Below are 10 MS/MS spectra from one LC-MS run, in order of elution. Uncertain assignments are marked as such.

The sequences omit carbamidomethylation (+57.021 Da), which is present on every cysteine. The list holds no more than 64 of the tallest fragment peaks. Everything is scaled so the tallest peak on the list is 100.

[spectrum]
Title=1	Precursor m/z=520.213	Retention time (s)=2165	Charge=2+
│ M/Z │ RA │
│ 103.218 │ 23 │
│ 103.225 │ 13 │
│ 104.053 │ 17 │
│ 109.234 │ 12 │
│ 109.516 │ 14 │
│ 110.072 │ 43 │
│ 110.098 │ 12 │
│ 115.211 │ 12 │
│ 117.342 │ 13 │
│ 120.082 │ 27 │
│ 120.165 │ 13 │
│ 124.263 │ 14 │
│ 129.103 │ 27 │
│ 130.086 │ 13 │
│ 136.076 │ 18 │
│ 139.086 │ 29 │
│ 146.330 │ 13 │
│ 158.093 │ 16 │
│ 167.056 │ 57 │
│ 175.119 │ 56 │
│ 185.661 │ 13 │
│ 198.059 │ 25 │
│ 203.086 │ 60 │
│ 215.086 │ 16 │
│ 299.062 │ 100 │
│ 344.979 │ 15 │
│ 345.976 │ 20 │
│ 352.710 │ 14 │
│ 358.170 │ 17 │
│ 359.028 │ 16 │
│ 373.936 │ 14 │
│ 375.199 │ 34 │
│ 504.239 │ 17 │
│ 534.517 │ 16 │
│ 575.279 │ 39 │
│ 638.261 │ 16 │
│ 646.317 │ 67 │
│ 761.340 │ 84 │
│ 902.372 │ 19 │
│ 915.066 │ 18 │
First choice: M[+15.9949]MDAAEAER
Assignment confidence: leaning
Lower-ranked matches: MM[+15.9949]DAAEAER, doubtful
The site of the modification is ambiguous.
Interpreted peaks, assuming the first: 761.34: y7 | 646.32: y6 | 175.12: y1 | 575.28: y5 | 375.20: y3 | 504.24: y4 | 104.05: imm. M | 358.17: y3-NH3 | 158.09: y1-NH3 | 215.09: b2-CH4SO

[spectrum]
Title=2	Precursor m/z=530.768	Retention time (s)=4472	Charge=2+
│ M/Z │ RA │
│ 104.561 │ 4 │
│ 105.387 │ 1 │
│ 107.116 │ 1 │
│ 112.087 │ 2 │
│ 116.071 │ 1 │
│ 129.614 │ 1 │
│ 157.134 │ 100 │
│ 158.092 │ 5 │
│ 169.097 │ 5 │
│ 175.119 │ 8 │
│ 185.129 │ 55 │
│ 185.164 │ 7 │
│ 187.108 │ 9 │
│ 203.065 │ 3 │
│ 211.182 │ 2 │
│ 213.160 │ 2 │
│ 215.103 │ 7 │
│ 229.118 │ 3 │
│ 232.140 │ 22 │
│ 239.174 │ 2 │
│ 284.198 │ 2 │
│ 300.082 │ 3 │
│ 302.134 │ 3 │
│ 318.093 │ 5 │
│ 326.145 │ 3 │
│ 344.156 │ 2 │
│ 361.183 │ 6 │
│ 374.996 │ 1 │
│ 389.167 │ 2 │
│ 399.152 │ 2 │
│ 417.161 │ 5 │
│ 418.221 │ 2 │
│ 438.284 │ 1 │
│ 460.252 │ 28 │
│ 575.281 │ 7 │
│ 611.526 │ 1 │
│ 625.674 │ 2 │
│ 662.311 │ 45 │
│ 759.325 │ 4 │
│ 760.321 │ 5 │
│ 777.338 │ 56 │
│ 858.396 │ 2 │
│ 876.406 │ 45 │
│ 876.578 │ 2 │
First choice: ALVDSDVEGR
Assignment confidence: confident
Lower-ranked matches: n/a
Interpreted peaks: 157.13: a2 | 777.34: y7 | 185.13: b2 | 876.41: y8 | 662.31: y6 | 460.25: y4 | 232.14: y2 | 187.11: VD-CO internal | 175.12: y1 | 185.16: LV-CO internal | 575.28: y5 | 215.10: VD internal | 361.18: y3 | 417.16: VDSD internal | 158.09: y1-NH3 | 318.09: DSD internal | 759.33: y7-H2O | 302.13: VDS internal | 300.08: DSD-H2O internal | 229.12: VE internal | 203.07: DS internal | 858.40: y8-H2O | 344.16: y3-NH3 | 112.09: imm. R-NH3 | 284.20: b3 | 213.16: LV internal

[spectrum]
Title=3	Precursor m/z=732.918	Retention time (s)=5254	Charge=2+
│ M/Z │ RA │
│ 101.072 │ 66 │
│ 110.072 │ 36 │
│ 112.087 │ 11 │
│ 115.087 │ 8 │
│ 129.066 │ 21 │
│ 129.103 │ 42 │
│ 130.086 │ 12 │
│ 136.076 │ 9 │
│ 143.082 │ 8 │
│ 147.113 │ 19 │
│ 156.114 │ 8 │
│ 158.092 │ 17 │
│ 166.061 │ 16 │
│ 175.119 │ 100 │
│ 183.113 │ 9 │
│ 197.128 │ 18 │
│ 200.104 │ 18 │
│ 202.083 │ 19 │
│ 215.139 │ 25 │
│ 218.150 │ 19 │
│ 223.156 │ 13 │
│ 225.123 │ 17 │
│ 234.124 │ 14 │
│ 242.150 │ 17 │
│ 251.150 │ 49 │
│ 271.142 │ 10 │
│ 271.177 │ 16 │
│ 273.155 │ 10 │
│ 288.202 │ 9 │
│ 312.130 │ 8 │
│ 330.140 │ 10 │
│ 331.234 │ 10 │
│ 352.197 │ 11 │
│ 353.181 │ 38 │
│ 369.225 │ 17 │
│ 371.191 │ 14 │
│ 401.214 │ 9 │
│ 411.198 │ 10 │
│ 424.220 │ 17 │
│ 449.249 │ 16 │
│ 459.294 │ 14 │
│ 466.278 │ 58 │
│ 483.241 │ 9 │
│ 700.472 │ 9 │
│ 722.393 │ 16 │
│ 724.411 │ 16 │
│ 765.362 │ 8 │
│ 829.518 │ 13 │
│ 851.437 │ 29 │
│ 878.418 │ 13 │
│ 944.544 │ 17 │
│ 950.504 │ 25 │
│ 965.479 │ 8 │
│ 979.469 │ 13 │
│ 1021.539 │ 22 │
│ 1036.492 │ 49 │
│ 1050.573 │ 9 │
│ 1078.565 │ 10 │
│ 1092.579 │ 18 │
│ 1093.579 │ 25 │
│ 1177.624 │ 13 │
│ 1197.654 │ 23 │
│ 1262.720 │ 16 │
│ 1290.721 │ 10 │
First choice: LHNRDEVTLVLR
Assignment confidence: confident
Lower-ranked matches: n/a
Interpreted peaks: 175.12: y1 | 251.15: b2 | 110.07: imm. H | 1197.65: y10-NH3 | 944.54: y8 | 158.09: y1-NH3 | 271.18: y2-NH3 | 1262.72: a11 | 724.41: parent-NH3^2 | 1177.62: b10 | 223.16: a2 | 829.52: y7 | 112.09: imm. R-NH3 | 1078.57: b9 | 1290.72: b11 | 288.20: y2 | 700.47: y6 | 1050.57: a9 | 483.24: b8^2 | 765.36: b6 | 965.48: b8
Probable second peptide in the scan: ELQAAVEQQPPPR (2+, m/z 731.89): 369.23: y3 | 371.19: b3 | 466.28: y4 | 722.39: y6 | 851.44: y7 | 950.50: y8 | 1021.54: y9 | 1092.58: y10

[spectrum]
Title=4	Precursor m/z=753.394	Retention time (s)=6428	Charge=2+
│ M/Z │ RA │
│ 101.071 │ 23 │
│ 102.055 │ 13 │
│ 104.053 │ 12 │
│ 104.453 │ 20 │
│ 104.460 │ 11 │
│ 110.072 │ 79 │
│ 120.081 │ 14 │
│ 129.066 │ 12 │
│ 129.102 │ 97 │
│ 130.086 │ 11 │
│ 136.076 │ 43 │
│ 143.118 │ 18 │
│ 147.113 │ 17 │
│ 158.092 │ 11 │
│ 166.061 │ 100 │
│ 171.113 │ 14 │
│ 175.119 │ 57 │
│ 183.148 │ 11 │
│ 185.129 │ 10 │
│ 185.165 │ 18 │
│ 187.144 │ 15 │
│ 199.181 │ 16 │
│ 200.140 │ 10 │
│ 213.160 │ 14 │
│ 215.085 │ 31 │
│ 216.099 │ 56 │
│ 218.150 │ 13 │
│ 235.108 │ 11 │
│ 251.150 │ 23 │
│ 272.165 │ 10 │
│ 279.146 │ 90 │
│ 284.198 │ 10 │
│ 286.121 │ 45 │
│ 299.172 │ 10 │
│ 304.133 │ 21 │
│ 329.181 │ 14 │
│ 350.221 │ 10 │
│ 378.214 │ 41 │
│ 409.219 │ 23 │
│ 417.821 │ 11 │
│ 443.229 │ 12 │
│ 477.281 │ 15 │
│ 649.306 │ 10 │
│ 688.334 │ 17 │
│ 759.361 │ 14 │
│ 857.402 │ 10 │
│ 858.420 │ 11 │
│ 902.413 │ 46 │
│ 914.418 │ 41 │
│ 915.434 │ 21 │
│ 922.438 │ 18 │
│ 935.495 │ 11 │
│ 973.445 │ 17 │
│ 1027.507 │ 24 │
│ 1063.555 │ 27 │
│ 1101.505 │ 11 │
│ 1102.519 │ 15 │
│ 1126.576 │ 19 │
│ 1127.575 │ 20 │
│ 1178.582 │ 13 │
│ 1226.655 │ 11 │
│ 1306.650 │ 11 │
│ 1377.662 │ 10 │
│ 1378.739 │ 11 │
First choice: KAGADGQQLLDAYR
Assignment confidence: fairly confident
Lower-ranked matches: n/a
Interpreted peaks: 175.12: y1 | 136.08: imm. Y | 1063.56: y9 | 101.07: imm. Q | 409.22: y3 | 1178.58: y10 | 443.23: b5 | 1306.65: y12 | 158.09: y1-NH3 | 200.14: b2 | 1377.66: y13

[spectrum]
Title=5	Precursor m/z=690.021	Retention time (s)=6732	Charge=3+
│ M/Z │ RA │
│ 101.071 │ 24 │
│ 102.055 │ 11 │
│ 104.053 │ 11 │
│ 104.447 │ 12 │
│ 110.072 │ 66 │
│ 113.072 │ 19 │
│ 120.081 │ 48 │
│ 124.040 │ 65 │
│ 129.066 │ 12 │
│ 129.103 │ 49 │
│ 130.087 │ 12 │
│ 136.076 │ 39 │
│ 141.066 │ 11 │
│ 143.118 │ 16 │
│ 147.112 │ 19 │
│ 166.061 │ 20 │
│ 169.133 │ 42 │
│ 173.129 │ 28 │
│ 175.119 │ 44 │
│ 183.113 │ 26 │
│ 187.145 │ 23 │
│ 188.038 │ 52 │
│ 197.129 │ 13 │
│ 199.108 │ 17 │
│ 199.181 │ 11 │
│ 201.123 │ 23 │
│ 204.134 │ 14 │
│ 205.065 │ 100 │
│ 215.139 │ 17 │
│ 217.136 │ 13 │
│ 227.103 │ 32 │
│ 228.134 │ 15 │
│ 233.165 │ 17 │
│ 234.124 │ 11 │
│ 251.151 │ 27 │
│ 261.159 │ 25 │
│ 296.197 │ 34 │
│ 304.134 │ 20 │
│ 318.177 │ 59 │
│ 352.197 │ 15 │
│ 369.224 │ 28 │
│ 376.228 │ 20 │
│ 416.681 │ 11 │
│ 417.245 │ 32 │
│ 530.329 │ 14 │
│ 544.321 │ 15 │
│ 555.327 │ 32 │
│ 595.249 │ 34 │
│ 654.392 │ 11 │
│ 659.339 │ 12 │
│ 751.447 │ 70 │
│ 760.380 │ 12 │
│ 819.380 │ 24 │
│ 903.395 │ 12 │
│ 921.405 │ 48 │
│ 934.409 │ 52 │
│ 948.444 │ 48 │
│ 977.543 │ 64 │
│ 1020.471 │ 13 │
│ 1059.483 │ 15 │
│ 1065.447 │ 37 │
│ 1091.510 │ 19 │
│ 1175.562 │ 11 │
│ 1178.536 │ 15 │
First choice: AAGEHEPASAVAPEPVSVPPR
Assignment confidence: fairly confident
Lower-ranked matches: n/a
Interpreted peaks: 751.45: y7 | 110.07: imm. H | 977.54: y9 | 921.41: b10 | 175.12: y1 | 595.25: b6 | 555.33: y5 | 369.22: y3 | 376.23: y7^2 | 1091.51: b12 | 352.20: y3-NH3 | 1020.47: b11 | 903.40: b10-H2O | 654.39: y6 | 102.06: imm. E | 416.68: b9-H2O^2
Probable second peptide in the scan: GM[+15.9949]VQGMDDIVGGGK (2+, m/z 690.32): 147.11: y1 | 204.13: y2 | 205.07: b2 | 304.13: b3 | 318.18: y4 | 417.25: y5 | 530.33: y6 | 760.38: y8 | 948.44: y10

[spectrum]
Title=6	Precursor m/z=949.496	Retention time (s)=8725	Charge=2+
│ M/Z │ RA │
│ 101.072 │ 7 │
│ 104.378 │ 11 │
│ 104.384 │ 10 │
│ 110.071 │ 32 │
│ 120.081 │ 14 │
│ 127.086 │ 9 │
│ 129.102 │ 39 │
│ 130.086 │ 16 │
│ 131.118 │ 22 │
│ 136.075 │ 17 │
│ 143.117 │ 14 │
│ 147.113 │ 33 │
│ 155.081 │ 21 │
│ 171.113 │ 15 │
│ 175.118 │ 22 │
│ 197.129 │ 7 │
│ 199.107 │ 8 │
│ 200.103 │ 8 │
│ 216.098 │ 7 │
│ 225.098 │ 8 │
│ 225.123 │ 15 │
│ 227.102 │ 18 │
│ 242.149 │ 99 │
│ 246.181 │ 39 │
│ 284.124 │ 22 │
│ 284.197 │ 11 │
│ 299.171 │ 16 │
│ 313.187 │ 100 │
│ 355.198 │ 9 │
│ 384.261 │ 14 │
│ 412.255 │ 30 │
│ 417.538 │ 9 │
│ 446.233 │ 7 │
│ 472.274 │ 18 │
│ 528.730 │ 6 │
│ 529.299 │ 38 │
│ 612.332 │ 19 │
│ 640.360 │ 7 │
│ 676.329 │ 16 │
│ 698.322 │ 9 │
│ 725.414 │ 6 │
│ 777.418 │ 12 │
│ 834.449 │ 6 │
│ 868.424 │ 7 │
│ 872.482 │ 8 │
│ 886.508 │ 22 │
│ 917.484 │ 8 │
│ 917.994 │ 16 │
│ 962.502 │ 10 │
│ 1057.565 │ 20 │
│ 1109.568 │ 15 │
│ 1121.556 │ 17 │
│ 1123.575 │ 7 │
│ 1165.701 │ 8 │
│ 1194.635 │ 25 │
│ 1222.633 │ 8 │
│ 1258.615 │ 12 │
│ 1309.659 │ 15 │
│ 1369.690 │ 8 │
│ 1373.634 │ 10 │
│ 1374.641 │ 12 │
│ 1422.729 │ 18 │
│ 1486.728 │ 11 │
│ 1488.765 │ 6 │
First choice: IQAVLDHGQFIM[+15.9949]GPEVK
Assignment confidence: confident
Lower-ranked matches: n/a
Interpreted peaks: 313.19: b3 | 242.15: b2 | 246.18: y2 | 129.10: y1-H2O | 529.30: y5 | 147.11: y1 | 110.07: imm. H | 412.26: b4 | 284.12: GPE internal | 155.08: GP internal | 1057.57: y10-CH4SO | 612.33: y6-CH4SO | 472.27: y4 | 1422.73: y13-CH4SO | 227.10: PE internal | 1121.56: y10 | 130.09: y1-NH3 | 299.17: QAV internal | 676.33: y6 | 225.12: b2-NH3 | 1109.57: b10 | 171.11: AV internal | 120.08: imm. F | 143.12: AV-CO internal | 384.26: a4 | 1258.62: y11 | 777.42: b7 | 1374.64: y12 isotope | 1486.73: y13 | 284.20: AVL internal | 962.50: b9 | 1373.63: y12 | 127.09: GP-CO internal | 872.48: y8-CH4SO | 200.10: QA internal | 1369.69: b12 | 199.11: PE-CO internal | 101.07: imm. Q | 640.36: b6 | 725.41: y7-CH4SO | 834.45: b8

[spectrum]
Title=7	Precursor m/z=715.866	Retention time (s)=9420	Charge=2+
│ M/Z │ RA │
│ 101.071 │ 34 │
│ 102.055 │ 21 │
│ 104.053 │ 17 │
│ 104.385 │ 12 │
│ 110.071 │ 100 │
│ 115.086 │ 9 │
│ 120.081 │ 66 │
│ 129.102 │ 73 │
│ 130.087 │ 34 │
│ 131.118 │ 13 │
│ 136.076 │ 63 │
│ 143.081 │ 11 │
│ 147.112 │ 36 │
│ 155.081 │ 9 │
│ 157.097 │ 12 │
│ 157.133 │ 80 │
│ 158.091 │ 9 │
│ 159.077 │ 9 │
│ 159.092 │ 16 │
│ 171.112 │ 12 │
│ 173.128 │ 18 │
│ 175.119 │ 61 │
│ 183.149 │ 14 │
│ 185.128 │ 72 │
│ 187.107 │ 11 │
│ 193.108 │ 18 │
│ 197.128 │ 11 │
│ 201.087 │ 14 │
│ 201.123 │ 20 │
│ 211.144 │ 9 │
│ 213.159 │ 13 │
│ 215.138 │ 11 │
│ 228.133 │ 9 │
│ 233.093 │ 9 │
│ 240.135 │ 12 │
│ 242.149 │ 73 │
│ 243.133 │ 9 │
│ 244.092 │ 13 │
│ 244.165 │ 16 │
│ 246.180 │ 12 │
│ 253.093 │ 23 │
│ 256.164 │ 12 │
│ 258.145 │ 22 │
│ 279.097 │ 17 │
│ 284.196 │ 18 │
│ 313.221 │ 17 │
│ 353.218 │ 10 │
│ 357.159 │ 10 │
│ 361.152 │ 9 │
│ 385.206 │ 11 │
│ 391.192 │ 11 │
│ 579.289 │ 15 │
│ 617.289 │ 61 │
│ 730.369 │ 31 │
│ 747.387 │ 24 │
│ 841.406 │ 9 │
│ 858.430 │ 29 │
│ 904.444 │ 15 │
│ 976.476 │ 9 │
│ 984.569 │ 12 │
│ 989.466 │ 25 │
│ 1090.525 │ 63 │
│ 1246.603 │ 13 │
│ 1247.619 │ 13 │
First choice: ALGVTMQLPETDR
Assignment confidence: confident
Lower-ranked matches: n/a
Interpreted peaks: 157.13: a2 | 242.15: b3 | 185.13: b2 | 1090.53: y9 | 617.29: y5 | 175.12: y1 | 101.07: imm. Q | 730.37: y6 | 858.43: y7 | 989.47: y8 | 258.15: GVT internal | 102.06: imm. E | 104.05: imm. M | 1246.60: y11 | 240.14: GVT-H2O internal | 391.19: y3 | 158.09: y1-NH3 | 361.15: TMQ internal | 841.41: y7-NH3

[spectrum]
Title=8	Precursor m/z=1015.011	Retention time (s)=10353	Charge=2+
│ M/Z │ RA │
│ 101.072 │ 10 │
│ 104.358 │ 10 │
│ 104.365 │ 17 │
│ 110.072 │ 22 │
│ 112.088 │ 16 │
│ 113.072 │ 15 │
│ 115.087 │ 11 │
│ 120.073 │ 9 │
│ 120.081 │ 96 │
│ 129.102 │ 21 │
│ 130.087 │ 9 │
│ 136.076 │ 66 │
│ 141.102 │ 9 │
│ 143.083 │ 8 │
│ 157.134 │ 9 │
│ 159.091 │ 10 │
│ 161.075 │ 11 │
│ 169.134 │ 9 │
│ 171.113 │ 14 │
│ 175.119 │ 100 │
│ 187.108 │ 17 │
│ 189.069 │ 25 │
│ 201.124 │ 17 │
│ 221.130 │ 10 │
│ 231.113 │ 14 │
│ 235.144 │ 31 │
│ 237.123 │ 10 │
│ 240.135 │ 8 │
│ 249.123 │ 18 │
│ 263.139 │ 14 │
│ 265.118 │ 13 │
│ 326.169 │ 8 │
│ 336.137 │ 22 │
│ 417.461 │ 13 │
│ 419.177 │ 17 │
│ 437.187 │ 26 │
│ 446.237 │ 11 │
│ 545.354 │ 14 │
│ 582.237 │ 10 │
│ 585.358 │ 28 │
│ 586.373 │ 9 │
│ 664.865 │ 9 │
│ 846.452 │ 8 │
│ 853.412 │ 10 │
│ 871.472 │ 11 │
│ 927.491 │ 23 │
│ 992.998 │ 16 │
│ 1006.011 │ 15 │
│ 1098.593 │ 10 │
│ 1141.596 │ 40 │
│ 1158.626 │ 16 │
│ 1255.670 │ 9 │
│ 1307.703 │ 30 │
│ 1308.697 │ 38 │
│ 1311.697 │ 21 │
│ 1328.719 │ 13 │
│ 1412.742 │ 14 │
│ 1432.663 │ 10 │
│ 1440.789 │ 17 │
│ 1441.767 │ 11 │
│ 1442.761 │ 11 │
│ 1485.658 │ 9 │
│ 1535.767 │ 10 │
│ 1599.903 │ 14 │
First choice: GMFTYTGLGAEQVETLRR
Assignment confidence: fairly confident
Lower-ranked matches: n/a
Interpreted peaks: 175.12: y1 | 120.08: imm. F | 136.08: imm. Y | 1141.60: y10-NH3 | 437.19: b4 | 189.07: b2 | 336.14: b3 | 1311.70: y12-NH3 | 249.12: FT internal | 419.18: b4-H2O | 112.09: imm. R-NH3 | 1158.63: y10 | 1006.01: parent-H2O^2 | 231.11: FT-H2O internal | 171.11: GL internal | 545.35: y4 | 1412.74: y13-NH3 | 265.12: TY internal | 1328.72: y12 | 161.08: a2 | 582.24: b5-H2O | 237.12: TY-CO internal | 221.13: FT-CO internal | 101.07: imm. Q | 664.87: y12^2

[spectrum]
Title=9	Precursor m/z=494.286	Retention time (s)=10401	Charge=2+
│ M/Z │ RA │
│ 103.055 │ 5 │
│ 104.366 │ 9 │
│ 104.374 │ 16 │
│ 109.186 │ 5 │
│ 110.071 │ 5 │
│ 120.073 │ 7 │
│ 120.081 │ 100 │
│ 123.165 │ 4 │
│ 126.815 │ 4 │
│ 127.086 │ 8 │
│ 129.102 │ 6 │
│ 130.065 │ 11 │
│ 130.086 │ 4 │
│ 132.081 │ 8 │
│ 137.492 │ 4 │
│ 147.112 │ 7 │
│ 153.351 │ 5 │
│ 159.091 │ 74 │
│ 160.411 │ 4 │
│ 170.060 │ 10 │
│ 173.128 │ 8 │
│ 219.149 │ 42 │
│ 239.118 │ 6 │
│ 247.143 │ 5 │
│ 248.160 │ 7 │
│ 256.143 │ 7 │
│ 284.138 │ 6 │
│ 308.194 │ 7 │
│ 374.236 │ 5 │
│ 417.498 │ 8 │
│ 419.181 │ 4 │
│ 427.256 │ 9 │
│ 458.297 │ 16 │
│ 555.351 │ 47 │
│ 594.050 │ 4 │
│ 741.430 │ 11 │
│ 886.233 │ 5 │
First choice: FVWPPLTK
Assignment confidence: confident
Lower-ranked matches: n/a
Interpreted peaks: 120.08: imm. F | 159.09: imm. W | 555.35: y5 | 219.15: a2 | 458.30: y4 | 741.43: y6 | 256.14: WP-CO internal | 147.11: y1 | 248.16: y2 | 308.19: PPL internal | 284.14: WP internal | 129.10: y1-H2O | 247.14: b2 | 130.09: y1-NH3

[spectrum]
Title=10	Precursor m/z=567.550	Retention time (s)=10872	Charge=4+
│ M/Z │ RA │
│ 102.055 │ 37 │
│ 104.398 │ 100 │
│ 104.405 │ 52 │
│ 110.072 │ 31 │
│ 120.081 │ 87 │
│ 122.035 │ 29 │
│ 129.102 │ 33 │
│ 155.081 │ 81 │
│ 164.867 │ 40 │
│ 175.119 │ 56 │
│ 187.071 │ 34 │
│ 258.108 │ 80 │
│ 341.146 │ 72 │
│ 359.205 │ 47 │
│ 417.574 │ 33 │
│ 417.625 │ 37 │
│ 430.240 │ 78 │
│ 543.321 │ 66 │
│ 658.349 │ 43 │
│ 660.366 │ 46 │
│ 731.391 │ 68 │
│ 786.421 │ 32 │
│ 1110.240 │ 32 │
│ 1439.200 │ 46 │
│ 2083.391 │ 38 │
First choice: AQHVEHVLDELLPGADIAPSR
Assignment confidence: fairly confident
Lower-ranked matches: n/a
Interpreted peaks: 430.24: y4 | 341.15: PGAD internal | 543.32: y5 | 175.12: y1 | 359.21: y3 | 658.35: y6 | 102.06: imm. E | 786.42: y8 | 110.07: imm. H

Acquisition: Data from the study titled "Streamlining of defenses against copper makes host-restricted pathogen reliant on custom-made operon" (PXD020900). Sample: Bordetella bronchiseptica. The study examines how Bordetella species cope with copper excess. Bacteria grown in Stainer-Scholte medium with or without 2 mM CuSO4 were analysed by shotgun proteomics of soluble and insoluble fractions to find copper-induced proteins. Proteolytic enzyme: trypsin. Acquisition instrument: Q Exactive.